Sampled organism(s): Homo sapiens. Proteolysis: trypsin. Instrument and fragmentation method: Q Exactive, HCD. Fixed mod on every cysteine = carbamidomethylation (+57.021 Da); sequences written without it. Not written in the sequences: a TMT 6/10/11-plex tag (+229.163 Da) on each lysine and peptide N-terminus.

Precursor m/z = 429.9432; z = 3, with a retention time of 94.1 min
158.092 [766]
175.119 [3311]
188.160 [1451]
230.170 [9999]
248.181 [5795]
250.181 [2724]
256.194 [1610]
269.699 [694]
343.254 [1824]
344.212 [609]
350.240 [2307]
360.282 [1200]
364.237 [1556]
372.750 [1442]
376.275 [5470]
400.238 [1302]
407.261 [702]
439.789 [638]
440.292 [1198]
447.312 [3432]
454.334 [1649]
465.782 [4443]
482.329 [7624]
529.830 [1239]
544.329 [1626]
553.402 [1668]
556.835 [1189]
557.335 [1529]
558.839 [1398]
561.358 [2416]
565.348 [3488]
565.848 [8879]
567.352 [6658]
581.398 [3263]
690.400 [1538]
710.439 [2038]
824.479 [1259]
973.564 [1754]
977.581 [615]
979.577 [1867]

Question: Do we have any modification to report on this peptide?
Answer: The answer is no.

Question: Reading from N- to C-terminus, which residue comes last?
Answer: Lysine, symbol K.

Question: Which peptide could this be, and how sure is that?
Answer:
1) LRVENAK (confidence 99%)

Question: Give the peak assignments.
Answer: intact tag 230.170, b2-NH3 482.329, y1 376.275, y2 447.312, b3-NH3 581.398, b2^2+ 250.181, y3 561.358, b4-NH3 710.439, b1 343.254, y3-NH3 544.329, b4^2+ 364.237, y4 690.400, b5-NH3 824.479

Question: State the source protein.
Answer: Aminoacyl tRNA synthase complex-interacting multifunctional protein 1 (AIMP1, Q12904), residues 48 to 54.

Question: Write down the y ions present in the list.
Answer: y1, y2, y3 and y4.

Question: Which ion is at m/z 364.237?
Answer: Peak m/z 364.237 -> b4^2+: the first 4 residues (LRVE), charge 2+.